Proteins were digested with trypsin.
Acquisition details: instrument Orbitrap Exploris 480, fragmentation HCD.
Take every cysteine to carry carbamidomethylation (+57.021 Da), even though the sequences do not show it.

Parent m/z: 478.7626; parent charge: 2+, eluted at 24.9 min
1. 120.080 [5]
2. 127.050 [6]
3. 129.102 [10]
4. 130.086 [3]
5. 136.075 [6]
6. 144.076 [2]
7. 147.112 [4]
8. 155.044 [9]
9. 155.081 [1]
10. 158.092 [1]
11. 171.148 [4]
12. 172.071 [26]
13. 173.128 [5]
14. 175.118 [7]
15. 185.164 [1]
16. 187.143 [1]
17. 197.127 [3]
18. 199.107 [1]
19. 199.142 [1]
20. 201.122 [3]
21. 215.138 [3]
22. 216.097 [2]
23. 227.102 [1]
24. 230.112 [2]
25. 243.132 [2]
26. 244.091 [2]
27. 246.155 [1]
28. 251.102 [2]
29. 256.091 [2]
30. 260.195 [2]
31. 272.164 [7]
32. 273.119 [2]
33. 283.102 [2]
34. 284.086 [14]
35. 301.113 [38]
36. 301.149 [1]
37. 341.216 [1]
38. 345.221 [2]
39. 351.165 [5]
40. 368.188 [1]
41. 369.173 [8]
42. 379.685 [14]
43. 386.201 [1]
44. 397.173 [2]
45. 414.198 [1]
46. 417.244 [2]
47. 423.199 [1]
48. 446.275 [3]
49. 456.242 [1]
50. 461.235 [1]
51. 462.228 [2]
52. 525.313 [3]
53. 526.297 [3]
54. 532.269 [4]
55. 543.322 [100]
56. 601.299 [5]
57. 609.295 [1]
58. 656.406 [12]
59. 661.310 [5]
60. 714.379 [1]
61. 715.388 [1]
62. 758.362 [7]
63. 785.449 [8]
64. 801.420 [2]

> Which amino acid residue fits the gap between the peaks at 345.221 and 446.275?
Between the peaks lies a gap of 101.054, matching threonine (T), for which the residue mass is 101.048.

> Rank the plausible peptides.
GNEIPTGIR (prob. 99%)

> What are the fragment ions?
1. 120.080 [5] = ?
2. 127.050 [6] = ?
3. 129.102 [10] = ?
4. 130.086 [3] = ?
5. 136.075 [6] = ?
6. 144.076 [2] = a2
7. 147.112 [4] = ?
8. 155.044 [9] = b2-NH3
9. 155.081 [1] = ?
10. 158.092 [1] = y1-NH3
11. 171.148 [4] = ?
12. 172.071 [26] = b2
13. 173.128 [5] = ?
14. 175.118 [7] = y1
15. 185.164 [1] = ?
16. 187.143 [1] = ?
17. 197.127 [3] = ?
18. 199.107 [1] = int. PT
19. 199.142 [1] = ?
20. 201.122 [3] = ?
21. 215.138 [3] = int. EI-CO
22. 216.097 [2] = int. NE-CO
23. 227.102 [1] = ?
24. 230.112 [2] = ?
25. 243.132 [2] = int. EI
26. 244.091 [2] = int. NE
27. 246.155 [1] = ?
28. 251.102 [2] = ?
29. 256.091 [2] = ?
30. 260.195 [2] = ?
31. 272.164 [7] = y5++
32. 273.119 [2] = a3
33. 283.102 [2] = b3-H2O
34. 284.086 [14] = b3-NH3
35. 301.113 [38] = b3
36. 301.149 [1] = ?
37. 341.216 [1] = ?
38. 345.221 [2] = y3
39. 351.165 [5] = ?
40. 368.188 [1] = ?
41. 369.173 [8] = ?
42. 379.685 [14] = ?
43. 386.201 [1] = a4
44. 397.173 [2] = b4-NH3
45. 414.198 [1] = b4
46. 417.244 [2] = ?
47. 423.199 [1] = ?
48. 446.275 [3] = y4
49. 456.242 [1] = ?
50. 461.235 [1] = ?
51. 462.228 [2] = ?
52. 525.313 [3] = y5-H2O
53. 526.297 [3] = y5-NH3
54. 532.269 [4] = ?
55. 543.322 [100] = y5
56. 601.299 [5] = ?
57. 609.295 [1] = ?
58. 656.406 [12] = y6
59. 661.310 [5] = ?
60. 714.379 [1] = ?
61. 715.388 [1] = ?
62. 758.362 [7] = ?
63. 785.449 [8] = y7
64. 801.420 [2] = ?

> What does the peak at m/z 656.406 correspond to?
The peak at m/z 656.406 comes from y6, that is, the last 6 residues (IPTGIR), charge 1+.

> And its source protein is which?
C2H2-type domain-containing protein (row-1, A5JYT9), residues 72 to 80.

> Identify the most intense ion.
Ion: y5. m/z: 543.322. Corresponds to the last 5 residues (PTGIR), charge 1+.

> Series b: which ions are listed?
b2, b3 and b4.